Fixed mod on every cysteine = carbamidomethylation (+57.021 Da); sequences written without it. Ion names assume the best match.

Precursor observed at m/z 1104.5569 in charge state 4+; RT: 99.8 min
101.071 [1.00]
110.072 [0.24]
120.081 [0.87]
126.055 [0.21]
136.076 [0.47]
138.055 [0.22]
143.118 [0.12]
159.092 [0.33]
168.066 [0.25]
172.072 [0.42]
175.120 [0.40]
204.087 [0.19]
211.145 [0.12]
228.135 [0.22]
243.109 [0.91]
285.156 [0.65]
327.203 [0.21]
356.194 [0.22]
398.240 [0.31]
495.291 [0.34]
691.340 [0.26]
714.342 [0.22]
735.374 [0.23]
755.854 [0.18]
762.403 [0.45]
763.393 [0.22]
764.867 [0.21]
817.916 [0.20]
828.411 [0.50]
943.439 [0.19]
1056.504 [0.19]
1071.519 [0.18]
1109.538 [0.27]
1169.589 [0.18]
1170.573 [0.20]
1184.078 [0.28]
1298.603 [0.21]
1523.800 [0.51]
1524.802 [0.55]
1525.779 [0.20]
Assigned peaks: y1 +R 175.120, y6 828.411, y7 +D 943.439, y13 1523.800, y13++ 762.403, b3 +GGQ 243.109, b4 +L 356.194, b7 +SFT 691.340, y14-NH3++ 817.916, internal LP 211.145, Imm-Q 101.071, Imm-H 110.072, Imm-F 120.081, Imm-W 159.092, y13 iso1 1524.802
Best candidate: GGQLSFTDLGLPPTDHLQASFGFQTFQPSGILLDHQTWTR via the M+1 peak
Reliability: about even
Measured neutral mass: 4414.198 Da (M+1 peak)

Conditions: Sampled organism(s): Homo sapiens. Sample conditions: material: exosomes. Protein digestion was performed with trypsin. Fragmentation type: HCD.